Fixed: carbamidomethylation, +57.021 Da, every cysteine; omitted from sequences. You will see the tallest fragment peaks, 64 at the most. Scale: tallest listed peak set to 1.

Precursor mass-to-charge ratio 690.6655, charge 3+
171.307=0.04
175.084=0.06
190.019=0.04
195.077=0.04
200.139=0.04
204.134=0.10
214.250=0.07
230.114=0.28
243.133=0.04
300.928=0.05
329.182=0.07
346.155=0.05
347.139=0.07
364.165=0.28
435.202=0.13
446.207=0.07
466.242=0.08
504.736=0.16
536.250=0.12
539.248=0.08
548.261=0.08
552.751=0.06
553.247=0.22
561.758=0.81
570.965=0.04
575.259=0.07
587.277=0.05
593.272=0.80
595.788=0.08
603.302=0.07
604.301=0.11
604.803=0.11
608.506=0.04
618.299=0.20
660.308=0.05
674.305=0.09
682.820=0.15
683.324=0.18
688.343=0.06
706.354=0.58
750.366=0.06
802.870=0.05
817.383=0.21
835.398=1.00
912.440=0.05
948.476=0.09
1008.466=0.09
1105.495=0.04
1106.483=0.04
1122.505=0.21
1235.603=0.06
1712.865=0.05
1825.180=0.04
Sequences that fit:
1) TQVHHFSGNNIELGTACGK: 99%
PTMs: only the fixed ones; Chemical formula: C87H136N28O29S; Calculated mass: 2068.9749 Da; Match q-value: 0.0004; Precursor neutral mass: 2068.975 Da; Order not shown by the fragments: T1-Q2, S7-N9, G18-K19
Fragment annotation: 835.398 y8 | 561.758 b10(2+) | 593.272 y6 | 706.354 y7 | 230.114 b2 | 364.165 y3 | 553.247 b10-NH3(2+) | 817.383 y8-H2O | 1122.505 b10 | 618.299 b11(2+) | 683.324 b12(2+) isotope | 504.736 b9(2+) | 682.820 b12(2+) | 435.202 y4 | 536.250 y5 | 204.134 y2 | 674.305 b12-NH3(2+) | 948.476 y9 | 1008.466 b9 | 466.242 b4 | 347.139 y3-NH3 | 575.259 y6-H2O | 603.302 b5 | 329.182 b3 | 688.343 y7-H2O | 750.366 b6 | 552.751 b10-H2O(2+) | 346.155 y3-H2O | 802.870 y15(2+) | 243.133 internal IE

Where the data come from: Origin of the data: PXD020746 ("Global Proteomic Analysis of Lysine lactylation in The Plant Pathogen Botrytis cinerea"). Sample conditions: organism: Botrytis cinerea; strain: B05.10; material: mycelium; genotype: wild type; medium: YEPD; extract: anti-lactyllysine enriched tryptic peptides. Protein digestion was performed with trypsin. Acquired on Q Exactive HF with HCD.